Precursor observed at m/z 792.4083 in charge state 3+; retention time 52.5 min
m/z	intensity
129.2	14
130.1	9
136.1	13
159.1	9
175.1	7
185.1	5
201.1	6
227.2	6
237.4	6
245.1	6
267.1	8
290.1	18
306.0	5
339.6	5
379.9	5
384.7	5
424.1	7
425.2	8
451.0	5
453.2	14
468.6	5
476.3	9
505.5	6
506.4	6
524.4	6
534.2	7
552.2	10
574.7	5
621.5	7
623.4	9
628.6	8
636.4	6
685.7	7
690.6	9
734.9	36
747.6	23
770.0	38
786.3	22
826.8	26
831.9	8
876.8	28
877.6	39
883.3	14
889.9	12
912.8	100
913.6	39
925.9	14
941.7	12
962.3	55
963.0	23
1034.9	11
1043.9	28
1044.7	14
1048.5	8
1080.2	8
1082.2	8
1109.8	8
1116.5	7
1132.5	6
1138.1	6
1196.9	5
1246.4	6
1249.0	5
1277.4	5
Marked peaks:
Imm-Y 136.1
b2 159.1
y1 175.1
b3 290.1
y3-18 425.2
b4 453.2
y8^2+ 506.4
b5-18 534.2
b5 552.2
b6 623.4
y14^2+ 770.0
y15^2+ 826.8
y16^2+ 876.8
y7 883.3
y17^2+ 912.8
y18^2+ 962.3
y19^2+ 1043.9
Possible sequences:
* TGMYVATLAGSQSPKPLMVHMR, very high
PTMs: none | Monoisotopic mass: 2374.1960 Da | Explained intensity: 45% | Backbone bonds with an ion: 10 of 21 | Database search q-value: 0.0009 | Protein: Sodium-dependent proline transporter (Slc6a7, Q6PGE7) | Residues: 588-609 | Species: Mus musculus | Precursor neutral mass: 2374.203 Da | Order not shown by the fragments: T1-G2, A9-P14, P16-M21

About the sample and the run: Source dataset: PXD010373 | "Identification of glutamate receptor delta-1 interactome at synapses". The sample originates from Mus musculus. Sample conditions: strain: Swiss; material: brain synaptic membrane fraction; time: postnatal day 15; extract: immunoprecipitation, on-bead tryptic digest. Digested with trypsin. Instrument: Orbitrap Fusion Lumos; fragmentation: HCD. Low-resolution MS/MS; allow 0.5 m/z on fragment masses.